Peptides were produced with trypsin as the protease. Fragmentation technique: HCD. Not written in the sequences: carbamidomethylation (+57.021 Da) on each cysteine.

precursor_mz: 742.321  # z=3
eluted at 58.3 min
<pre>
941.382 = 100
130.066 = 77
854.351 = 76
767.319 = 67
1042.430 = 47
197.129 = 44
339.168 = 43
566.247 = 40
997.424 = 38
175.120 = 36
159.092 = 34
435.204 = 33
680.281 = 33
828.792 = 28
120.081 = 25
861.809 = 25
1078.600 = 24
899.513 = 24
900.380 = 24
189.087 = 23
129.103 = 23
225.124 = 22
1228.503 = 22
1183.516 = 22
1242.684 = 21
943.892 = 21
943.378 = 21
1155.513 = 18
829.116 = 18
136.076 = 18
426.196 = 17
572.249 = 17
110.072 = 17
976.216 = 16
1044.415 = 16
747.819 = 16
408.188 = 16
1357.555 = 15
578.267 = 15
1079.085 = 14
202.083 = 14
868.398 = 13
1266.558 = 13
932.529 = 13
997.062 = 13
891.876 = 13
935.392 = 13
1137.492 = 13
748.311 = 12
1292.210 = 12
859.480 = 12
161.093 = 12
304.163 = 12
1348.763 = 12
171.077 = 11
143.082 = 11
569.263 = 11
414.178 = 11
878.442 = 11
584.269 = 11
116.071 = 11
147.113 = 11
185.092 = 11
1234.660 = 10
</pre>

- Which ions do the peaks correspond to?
  110.072 [imm. H]; 120.081 [imm. F]; 159.092 [imm. W]; 161.093 [int TS-CO]; 171.077 [int TS-H2O]; 175.120 [y1]; 189.087 [int TS]; 197.129 [a2]; 202.083 [int NS]; 225.124 [b2]; 304.163 [y2]; 339.168 [b3]; 408.188 [b4-H2O]; 414.178 [int FHE]; 426.196 [b4]; 435.204 [y3]; 566.247 [y4]; 584.269 [b6]; 680.281 [y5]; 747.819 [y12²⁺]; 767.319 [y6]; 854.351 [y7]; 868.398 [b8]; 891.876 [y15-NH3²⁺]; 900.380 [y15²⁺]; 935.392 [y16-NH3²⁺]; 941.382 [y8]; 943.892 [y16²⁺]; 1042.430 [y9]; 1183.516 [b10]; 1228.503 [y10]; 1266.558 [b11-H2O]; 1357.555 [y11]

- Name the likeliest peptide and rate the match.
  [Gln->pyro-Glu]-QLNSGTFHEWTSSSNMMER (prob. 99%)

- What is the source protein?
  Serpin B11 (SERPINB11, Q96P15), residues 262 to 280.

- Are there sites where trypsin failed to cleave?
  Zero missed sites.